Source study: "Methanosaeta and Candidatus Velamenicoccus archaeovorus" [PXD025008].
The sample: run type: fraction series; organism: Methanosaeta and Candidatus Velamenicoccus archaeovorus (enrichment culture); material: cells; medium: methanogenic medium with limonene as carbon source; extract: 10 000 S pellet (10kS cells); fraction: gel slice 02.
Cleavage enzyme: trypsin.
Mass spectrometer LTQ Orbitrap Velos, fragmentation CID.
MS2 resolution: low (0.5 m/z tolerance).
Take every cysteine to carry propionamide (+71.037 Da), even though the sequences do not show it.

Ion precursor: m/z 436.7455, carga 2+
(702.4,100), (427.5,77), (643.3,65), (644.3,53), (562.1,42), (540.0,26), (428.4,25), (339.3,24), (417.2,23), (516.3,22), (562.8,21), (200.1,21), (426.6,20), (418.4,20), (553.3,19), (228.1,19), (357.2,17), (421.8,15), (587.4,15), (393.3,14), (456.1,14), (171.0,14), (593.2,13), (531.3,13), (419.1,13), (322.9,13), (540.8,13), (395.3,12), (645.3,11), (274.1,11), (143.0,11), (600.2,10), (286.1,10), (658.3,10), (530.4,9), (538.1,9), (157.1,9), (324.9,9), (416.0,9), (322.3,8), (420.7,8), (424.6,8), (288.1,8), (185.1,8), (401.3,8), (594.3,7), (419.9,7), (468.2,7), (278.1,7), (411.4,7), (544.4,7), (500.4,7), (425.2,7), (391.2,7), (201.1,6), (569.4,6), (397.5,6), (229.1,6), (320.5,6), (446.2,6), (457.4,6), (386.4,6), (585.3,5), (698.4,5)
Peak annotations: 288.1 -> y2+ +IR, 417.2 -> y3+ +E, 516.3 -> y4+ +V, 587.4 -> y5+ +A, 702.4 -> y6+ +D, 401.3 -> y7++ +V, 171.0 -> b2+ +AV, 286.1 -> b3+ +D, 357.2 -> b4+ +A, 585.3 -> b6+ +VE, 698.4 -> b7+ +I, 157.1 -> y1-H2O+, 569.4 -> y5-H2O+, 143.0 -> a2+, 427.5 -> precursor-H2O++
Best hit: AVDAVEIR (almost certain, 99%)
Monoisotopic mass: 871.4763 Da
Mass error: +0.1 ppm
Bonds covered: 7 of 7
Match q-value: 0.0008
Stretches of unproven order: none